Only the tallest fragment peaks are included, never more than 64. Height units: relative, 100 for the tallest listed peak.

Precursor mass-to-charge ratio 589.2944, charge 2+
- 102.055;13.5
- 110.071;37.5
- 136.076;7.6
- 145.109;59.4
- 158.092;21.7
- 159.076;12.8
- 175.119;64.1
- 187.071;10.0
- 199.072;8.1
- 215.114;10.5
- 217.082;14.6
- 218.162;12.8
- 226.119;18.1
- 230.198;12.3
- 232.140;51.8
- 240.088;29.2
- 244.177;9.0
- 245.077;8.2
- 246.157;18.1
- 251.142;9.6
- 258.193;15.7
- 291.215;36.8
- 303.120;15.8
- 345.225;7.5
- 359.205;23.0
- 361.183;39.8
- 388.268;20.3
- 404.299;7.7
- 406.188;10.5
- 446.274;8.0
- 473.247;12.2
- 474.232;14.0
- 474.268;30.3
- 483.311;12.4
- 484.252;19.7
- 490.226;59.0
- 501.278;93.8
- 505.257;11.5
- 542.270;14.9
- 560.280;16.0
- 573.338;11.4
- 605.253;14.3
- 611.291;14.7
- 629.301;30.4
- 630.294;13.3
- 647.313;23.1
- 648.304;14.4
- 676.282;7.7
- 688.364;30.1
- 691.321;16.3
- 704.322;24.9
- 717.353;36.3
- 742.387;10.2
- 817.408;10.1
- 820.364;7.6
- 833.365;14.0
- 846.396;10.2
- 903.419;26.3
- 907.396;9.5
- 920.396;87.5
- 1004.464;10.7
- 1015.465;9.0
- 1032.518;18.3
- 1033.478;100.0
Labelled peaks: immonium E (102.06); cleaved tag (145.11); y1-NH3+ (158.09); y1+ (175.12); y2-NH3+ (215.11); a1+ (230.20); y2+ (232.14); b1+ (258.19); b2+ (345.23); y3+ (361.18); a3+ (446.27); b3+ (474.27); y4+ (490.23); b4+ (573.34); y5+ (605.25); b5+ (688.36); y6+ (704.32); b6+ (817.41); y7+ (833.37); y8+ (920.40)
Best hit: [iTRAQ4plex]-LSEVDEEGR (99%)
Molecular formula: C45[13C]3H80N13[15N]O20
Monoisotopic mass: 1176.5744 Da
Cleavages seen: 8 of 8
Protein match: Sperm-associated antigen 17 (Spag17, Q5S003)
Position in protein: 609-617
Residues the ladder does not order: none

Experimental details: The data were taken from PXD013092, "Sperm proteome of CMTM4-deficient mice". Source species: Mus musculus. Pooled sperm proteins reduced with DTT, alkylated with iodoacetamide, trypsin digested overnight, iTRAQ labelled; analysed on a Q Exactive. Recorded for this sample: material: sperm; itraq mix: Cmtm4 knockout and wild type. Peptides were generated by digestion with trypsin. The instrument used was Q Exactive.